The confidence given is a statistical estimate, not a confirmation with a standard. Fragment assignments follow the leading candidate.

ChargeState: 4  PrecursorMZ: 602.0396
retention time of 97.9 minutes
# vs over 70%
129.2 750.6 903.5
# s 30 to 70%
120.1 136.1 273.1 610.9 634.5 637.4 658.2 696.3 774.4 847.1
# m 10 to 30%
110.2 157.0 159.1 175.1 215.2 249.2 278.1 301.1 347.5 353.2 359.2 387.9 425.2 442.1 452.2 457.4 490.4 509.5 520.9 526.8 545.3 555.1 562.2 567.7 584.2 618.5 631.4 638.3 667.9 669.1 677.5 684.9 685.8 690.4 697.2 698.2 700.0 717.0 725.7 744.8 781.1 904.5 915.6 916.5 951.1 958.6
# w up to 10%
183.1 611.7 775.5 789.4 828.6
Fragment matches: 110.2 [imm. H]; 120.1 [imm. F]; 129.2 [a1]; 136.1 [imm. Y]; 157.0 [b1 or y1-H2O]; 175.1 [y1]; 359.2 [y3]; 387.9 [y6^2]; 490.4 [y4]; 526.8 [y13^3]; 610.9 [y15^3]; 631.4 [y10^2]; 634.5 [y16^3]; 637.4 [y5]; 638.3 [y5+i]; 658.2 [y17^3]; 696.3 [y18^3 or b6-NH3]; 725.7 [y12^2]; 750.6 [y19^3]; 774.4 [y6]; 775.5 [y6+i]; 789.4 [y13^2]; 847.1 [y14^2]; 915.6 [y15^2]; 951.1 [y16^2]; 958.6 [b16^2]
Candidates, best first:
- [Carbamyl]-LYNAAHDQGMKDMLHFMIAR - highly likely
Mods: carbamylation on the N-terminus
Elemental formula: C104H161N31O29S3
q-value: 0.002
Measured neutral mass: 2404.129 Da
Order not shown by the fragments: Y2-N3, G9-M10, K11-L14, I18-A19

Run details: The study covers Rhizobium sp. Leaf68 and Sphingomonas sp. Leaf257. Proteins were digested with trypsin. Fragmentation was carried out by HCD, with Orbitrap Fusion as the instrument. MS2 resolution: low (0.5 m/z tolerance).